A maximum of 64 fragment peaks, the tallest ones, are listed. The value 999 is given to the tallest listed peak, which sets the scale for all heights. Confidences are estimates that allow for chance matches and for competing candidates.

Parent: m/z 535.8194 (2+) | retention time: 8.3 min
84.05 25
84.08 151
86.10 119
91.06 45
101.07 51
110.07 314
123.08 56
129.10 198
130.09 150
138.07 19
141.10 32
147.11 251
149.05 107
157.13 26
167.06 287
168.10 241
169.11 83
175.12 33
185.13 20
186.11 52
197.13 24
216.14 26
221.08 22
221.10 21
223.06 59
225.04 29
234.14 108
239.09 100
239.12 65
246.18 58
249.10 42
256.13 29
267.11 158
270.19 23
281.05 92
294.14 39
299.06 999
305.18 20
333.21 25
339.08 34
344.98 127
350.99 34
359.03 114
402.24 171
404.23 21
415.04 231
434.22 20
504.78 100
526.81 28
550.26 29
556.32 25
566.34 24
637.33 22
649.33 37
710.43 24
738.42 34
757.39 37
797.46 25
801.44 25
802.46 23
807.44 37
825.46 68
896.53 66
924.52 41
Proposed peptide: RIPQATASVK (prob. 99%)
Modified residues: none | Calculated monoisotopic mass: 1069.6244 Da | Error: -0.1 ppm | Share of listed intensity explained: 26% | Bonds covered: 5 of 9 | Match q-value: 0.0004 | From protein: D-3-phosphoglycerate dehydrogenase (serA, A0A0K2GHQ9) | Protein positions: 118-127 | Taxon: Nitrospira moscoviensis | Residues the ladder does not order: R1-I2, P3-A5, T6-A7
Annotated peaks: Q-NH3 immonium 84.05; K-NH3 immonium 84.08; L/I immonium 86.10; Q immonium 101.07; y1-H2O 129.10; y1-NH3 130.09; y1 147.11; y2 246.18; b2 270.19; y3 333.21; b8-H2O++ 404.23; parent-H2O++ 526.81; b5 566.34; a7 710.43; b7 738.42; a8 797.46; y8 801.44; b8-H2O 807.44; b8 825.46; y9-H2O 896.53; b9 924.52

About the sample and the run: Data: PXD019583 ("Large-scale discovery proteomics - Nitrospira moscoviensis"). organism=Nitrospira moscoviensis. Sample details: strain: M-1; genome: NZ_CP011801.1; material: cells; medium: NOB mineral salts medium with nitrite; setting: membrane bioreactor, steady state; extract: membrane protein fraction (DDM solubilised). The peptides result from digestion with trypsin. Instrument | Q Exactive.